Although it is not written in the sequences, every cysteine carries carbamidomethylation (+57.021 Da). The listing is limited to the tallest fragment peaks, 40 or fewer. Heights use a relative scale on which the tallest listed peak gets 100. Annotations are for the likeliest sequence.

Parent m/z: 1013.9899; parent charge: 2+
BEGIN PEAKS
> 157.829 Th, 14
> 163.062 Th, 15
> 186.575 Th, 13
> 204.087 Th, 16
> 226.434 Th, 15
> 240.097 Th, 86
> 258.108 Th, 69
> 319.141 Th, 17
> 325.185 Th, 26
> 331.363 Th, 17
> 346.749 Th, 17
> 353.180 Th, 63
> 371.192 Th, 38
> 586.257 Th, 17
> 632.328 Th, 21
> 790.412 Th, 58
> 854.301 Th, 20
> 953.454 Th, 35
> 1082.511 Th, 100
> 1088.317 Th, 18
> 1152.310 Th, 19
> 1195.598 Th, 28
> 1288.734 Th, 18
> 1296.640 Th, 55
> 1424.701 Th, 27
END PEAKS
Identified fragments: {"632.328": "y6", "790.412": "y8", "953.454": "y9", "1082.511": "y10", "1195.598": "y11", "1296.640": "y12", "1424.701": "y13", "258.108": "b2", "371.192": "b3", "240.097": "b2-H2O", "353.180": "b3-H2O", "586.257": "b5-NH3"}
Candidate peptides: {"EQIMTQTIEYGTGADTLR": "secure"}
Bonds covered: 9 of 17
Protein: Calcium-transporting ATPase (TRIADDRAFT_28963, B3S4L8)
Position in protein: 548-565
Order not fixed by the main ion series: E1-Q2, M4-T5, G11-T12, G13-R18

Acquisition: The sample derives from Trichoplax sp. H2. Proteolytic enzyme: trypsin. Fragmentation: HCD; instrument: Q Exactive.